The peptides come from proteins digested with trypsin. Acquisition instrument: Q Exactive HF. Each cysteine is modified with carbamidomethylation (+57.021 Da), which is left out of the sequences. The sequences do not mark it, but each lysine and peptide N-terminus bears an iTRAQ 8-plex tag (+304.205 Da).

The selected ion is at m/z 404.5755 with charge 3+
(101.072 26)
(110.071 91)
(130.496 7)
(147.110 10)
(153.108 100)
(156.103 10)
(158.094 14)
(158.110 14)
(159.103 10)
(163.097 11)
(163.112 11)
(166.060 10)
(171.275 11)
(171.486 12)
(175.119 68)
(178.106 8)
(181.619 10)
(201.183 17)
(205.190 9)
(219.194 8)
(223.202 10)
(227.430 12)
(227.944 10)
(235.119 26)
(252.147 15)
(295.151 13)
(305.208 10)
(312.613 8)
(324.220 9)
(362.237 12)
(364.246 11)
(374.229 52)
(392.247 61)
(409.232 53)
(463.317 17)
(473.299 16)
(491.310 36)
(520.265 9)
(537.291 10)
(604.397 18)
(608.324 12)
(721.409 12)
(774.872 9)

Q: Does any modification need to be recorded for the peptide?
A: Negative.

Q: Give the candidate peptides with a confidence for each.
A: SVLAQPHR (secure, 99%)

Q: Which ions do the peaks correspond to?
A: [(101.072, "imm. Q"), (110.071, "imm. H"), (158.094, "y1-NH3"), (175.119, "y1"), (235.119, "int. PH"), (295.151, "y2-NH3"), (364.246, "a1"), (392.247, "b1"), (409.232, "y3"), (463.317, "a2"), (473.299, "b2-H2O"), (491.310, "b2"), (520.265, "y4-NH3"), (537.291, "y4"), (604.397, "b3"), (608.324, "y5"), (721.409, "y6")]

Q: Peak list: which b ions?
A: b1, b2 and b3.

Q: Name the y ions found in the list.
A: y1, y3, y4, y5 and y6.

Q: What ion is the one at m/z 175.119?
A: For m/z 175.119, the assignment is y1: the last residue (R), charge 1+.

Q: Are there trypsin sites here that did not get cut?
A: Missed cleavages: none.